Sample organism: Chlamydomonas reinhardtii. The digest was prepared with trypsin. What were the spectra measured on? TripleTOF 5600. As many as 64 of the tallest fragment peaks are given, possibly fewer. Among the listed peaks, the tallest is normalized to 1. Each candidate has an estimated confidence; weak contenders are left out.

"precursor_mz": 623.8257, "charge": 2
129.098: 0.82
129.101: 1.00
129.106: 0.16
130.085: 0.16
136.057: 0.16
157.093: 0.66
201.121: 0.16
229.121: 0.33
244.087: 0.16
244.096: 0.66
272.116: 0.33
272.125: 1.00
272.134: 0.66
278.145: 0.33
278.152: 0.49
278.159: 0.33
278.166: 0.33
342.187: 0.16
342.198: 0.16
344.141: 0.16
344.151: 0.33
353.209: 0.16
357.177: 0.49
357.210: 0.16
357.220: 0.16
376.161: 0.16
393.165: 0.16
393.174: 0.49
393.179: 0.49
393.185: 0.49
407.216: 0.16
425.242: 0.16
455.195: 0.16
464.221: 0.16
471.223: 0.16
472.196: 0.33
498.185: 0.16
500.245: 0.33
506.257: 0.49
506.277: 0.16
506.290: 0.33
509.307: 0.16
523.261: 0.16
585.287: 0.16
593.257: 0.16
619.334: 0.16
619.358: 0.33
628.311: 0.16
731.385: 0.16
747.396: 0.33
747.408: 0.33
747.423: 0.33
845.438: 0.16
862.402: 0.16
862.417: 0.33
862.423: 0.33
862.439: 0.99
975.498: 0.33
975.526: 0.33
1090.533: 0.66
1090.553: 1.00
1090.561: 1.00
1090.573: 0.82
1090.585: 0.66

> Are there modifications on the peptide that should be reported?
No.

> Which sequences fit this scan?
GVDLDQLLDMK
Estimated probability: 0.99

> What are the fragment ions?
278.152: y2
393.179: y3
506.257: y4
619.358: y5
747.408: y6
862.439: y7
975.526: y8
1090.553: y9
272.125: b3
500.245: b5
130.085: y1-NH3
376.161: y3-NH3
129.101: a2
357.177: int(LDQ)

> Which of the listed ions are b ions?
b3 and b5.

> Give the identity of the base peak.
At m/z 129.101 the ion is a2, which denotes the first 2 residues (GV), charge 1+, minus CO.

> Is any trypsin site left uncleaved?
There are none.

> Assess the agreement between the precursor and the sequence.
Calculation gives m/z 623.8210, hence an error of +7.5 ppm.